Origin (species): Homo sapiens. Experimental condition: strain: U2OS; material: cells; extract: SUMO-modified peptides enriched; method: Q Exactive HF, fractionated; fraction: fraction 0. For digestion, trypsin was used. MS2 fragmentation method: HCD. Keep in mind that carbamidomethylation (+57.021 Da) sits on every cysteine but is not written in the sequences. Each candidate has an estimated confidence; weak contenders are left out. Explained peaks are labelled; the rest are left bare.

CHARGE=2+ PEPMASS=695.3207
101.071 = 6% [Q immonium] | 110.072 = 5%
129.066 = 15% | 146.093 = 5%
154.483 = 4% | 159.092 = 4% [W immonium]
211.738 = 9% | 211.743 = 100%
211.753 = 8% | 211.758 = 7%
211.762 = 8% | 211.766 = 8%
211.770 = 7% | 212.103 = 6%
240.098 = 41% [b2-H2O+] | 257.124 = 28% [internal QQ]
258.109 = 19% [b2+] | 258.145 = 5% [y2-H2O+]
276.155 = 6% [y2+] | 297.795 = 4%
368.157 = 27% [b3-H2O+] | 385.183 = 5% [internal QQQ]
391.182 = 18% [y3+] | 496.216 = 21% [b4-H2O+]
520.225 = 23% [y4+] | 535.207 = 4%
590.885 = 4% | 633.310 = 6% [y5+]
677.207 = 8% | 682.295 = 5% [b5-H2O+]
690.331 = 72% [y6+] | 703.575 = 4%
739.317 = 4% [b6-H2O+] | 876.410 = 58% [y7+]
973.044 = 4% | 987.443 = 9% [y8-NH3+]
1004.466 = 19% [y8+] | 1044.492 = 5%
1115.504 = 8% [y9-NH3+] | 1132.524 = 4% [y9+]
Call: EQQQWGLEDEK
Certainty: almost certain
Mods: none
Elemental formula: C59H88N16O23
Calculated mass: 1388.6208 Da
Error: +4.3 ppm
Order not fixed by the main ion series: E1-Q2, E10-K11